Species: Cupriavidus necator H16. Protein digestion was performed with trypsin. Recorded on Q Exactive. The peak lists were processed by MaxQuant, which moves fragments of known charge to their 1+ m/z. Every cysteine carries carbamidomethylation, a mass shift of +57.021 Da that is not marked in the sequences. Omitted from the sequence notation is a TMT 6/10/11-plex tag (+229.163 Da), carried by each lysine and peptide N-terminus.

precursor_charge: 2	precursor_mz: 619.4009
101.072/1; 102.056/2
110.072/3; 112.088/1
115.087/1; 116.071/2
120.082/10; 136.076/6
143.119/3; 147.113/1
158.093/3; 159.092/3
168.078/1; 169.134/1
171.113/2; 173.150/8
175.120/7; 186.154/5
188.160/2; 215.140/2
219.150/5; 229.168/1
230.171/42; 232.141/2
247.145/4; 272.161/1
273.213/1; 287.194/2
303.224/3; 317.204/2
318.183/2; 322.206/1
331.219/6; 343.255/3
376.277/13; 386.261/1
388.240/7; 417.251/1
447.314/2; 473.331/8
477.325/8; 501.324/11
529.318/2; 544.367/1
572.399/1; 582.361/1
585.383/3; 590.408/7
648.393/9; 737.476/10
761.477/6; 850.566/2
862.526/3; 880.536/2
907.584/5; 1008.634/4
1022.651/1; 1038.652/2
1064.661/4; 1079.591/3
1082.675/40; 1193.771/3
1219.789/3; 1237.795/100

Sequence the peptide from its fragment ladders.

From precursor m/z 619.4009 and charge 2+, the neutral mass comes to 1236.787 Da.

y series, read from the C-terminus, beginning at water plus a proton (19.018):
y1 376.277: +357.259 = K(+229.16)
y2 477.325: +101.048 = T
y3 590.408: +113.083 = L/I
y4 737.476: +147.068 = F
y5 850.566: +113.090 = L/I
y6 907.584: +57.018 = G
Mass difference, last y ion to MH+: 330.21 = T with the terminal +229.16

b ladder as read from the N-terminus, with a proton (1.007) as the base:
b1 331.219: +330.212 = T with the terminal +229.16
b2 388.240: +57.021 = G
b3 501.324: +113.084 = L/I
b4 648.393: +147.069 = F
b5 761.477: +113.084 = L/I
b6 862.526: +101.049 = T
Whole peptide (MH+, less water) minus the last b ion: 357.26 = K(+229.16)

The match is TGIFLTK (calculated mass 1236.785 Da). Note that the steps do not separate L from I.

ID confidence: 99%
Fragment assignments: 120.082 (imm. F) | 230.171 (tag ion) | 303.224 (a1) | 318.183 (internal-GIF) | 331.219 (b1) | 376.277 (y1) | 388.240 (b2) | 473.331 (a3) | 477.325 (y2) | 501.324 (b3) | 572.399 (y3-H2O) | 590.408 (y3) | 648.393 (b4) | 737.476 (y4) | 761.477 (b5) | 850.566 (y5) | 862.526 (b6) | 907.584 (y6) | 1237.795 (p)